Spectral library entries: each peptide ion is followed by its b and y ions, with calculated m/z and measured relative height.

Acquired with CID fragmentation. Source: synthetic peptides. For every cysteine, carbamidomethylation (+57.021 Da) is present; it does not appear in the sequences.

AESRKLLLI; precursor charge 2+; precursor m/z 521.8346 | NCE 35
201.087 12 b2
245.186 21 y2
286.661 1 b5(2+)
288.119 1 b3
343.203 4 b6(2+)
358.270 2 y3
378.279 1 y6(2+)
399.745 24 b7(2+)
421.795 100 y7(2+)
444.220 6 b4
456.287 89 b8(2+)
471.354 1 y4
486.316 4 y8(2+)
572.315 8 b5
599.449 4 y5
685.399 27 b6
755.550 1 y6
798.483 46 b7
842.582 5 y7
911.567 5 b8
971.625 1 y8

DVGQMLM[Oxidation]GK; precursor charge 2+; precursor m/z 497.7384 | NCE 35
147.113 1 y1
204.134 5 y2
215.103 25 b2
272.124 3 b3
298.151 1 y5(2+)
351.170 13 y3
362.180 2 y6(2+)
390.691 16 y7(2+)
400.183 9 b4
440.225 5 y8(2+)
464.254 20 y4
531.223 11 b5
595.294 33 y5
644.307 9 b6
723.353 7 y6
780.374 100 y7
791.343 8 b7
848.364 2 b8
879.443 1 y8

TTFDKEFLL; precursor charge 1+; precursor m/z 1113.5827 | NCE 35
350.171 1 b3
392.254 1 y3
465.198 4 b4
521.297 1 y4
593.293 7 b5
649.392 5 y5
722.336 23 b6
764.419 4 y6
869.404 33 b7
911.487 3 y7
982.488 100 b8
1012.535 1 y8

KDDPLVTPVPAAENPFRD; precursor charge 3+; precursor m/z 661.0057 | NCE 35
219.111 1 y3(2+)
244.129 1 b2
267.637 1 y4(2+)
285.150 1 b5(2+)
290.146 2 y2
324.659 1 y5(2+)
334.684 1 b6(2+)
359.156 1 b3
385.208 1 b7(2+)
389.180 1 y6(2+)
424.698 8 y7(2+)
433.735 4 b8(2+)
437.214 1 y3
456.209 1 b4
460.217 1 y8(2+)
483.269 16 b9(2+)
508.743 100 y9(2+)
531.795 4 b10(2+)
534.267 17 y4
558.278 6 y10(2+)
567.314 5 b11(2+)
569.293 2 b5
602.832 12 b12(2+)
606.804 9 y11(2+)
648.310 9 y5
657.328 1 y12(2+)
667.354 1 b13(2+)
668.361 19 b6
706.862 1 y13(2+)
724.375 11 b14(2+)
763.404 1 y14(2+)
769.409 11 b7
772.901 1 b15(2+)
777.353 7 y6
811.930 1 y15(2+)
846.436 4 b16(2+)
848.390 5 y7
866.462 1 b8
869.444 1 y16(2+)
919.427 2 y8
924.486 6 b17(2+)
926.957 1 y17(2+)
965.530 42 b9
1016.480 28 y9
1062.583 1 b10
1115.548 1 y10
1133.620 1 b11
1204.657 1 b12
1212.601 1 y11
1313.648 1 y12
1333.700 1 b13
1412.717 1 y13
1447.743 1 b14

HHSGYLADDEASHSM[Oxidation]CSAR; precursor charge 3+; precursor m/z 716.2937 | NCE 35
210.093 1 b4(2+)
246.156 4 y2
247.113 2 y4(2+)
275.125 15 b2
333.188 2 y3
348.167 2 b6(2+)
362.157 1 b3
419.179 1 b4
432.676 2 y7(2+)
476.192 5 y8(2+)
493.219 2 y4
498.712 5 b9(2+)
511.711 5 y9(2+)
563.233 6 b10(2+)
576.232 9 y10(2+)
582.242 3 b5
598.752 5 b11(2+)
633.746 6 y11(2+)
640.254 6 y5
691.259 8 y12(2+)
695.326 70 b6
727.286 4 y6
754.313 1 b14(2+)
766.363 1 b7
827.831 3 b15(2+)
864.851 5 y15(2+)
881.390 9 b8
893.362 40 y16(2+)
907.846 3 b16(2+)
936.878 100 y17(2+)
951.362 6 b17(2+)
951.377 6 y8
996.417 6 b9
1005.407 7 y18(2+)
1022.414 2 y9
1125.460 1 b10
1151.457 1 y10
1196.497 2 b11
1266.484 4 y11
1452.548 1 y13

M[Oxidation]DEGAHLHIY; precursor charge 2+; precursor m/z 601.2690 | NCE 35
182.081 3 y1
263.070 13 b2
295.165 18 y2
329.118 1 b6(2+)
341.687 1 y5(2+)
377.206 1 y6(2+)
385.661 1 b7(2+)
392.112 12 b3
405.716 2 y7(2+)
432.224 13 y3
449.134 3 b4
454.190 100 b8(2+)
470.238 16 y8(2+)
510.732 100 b9(2+)
520.171 17 b5
527.751 2 y9(2+)
545.308 12 y4
657.230 11 b6
682.367 19 y5
753.404 5 y6
770.314 11 b7
810.426 23 y7
907.373 50 b8
939.468 11 y8
1020.457 3 b9
1054.495 2 y9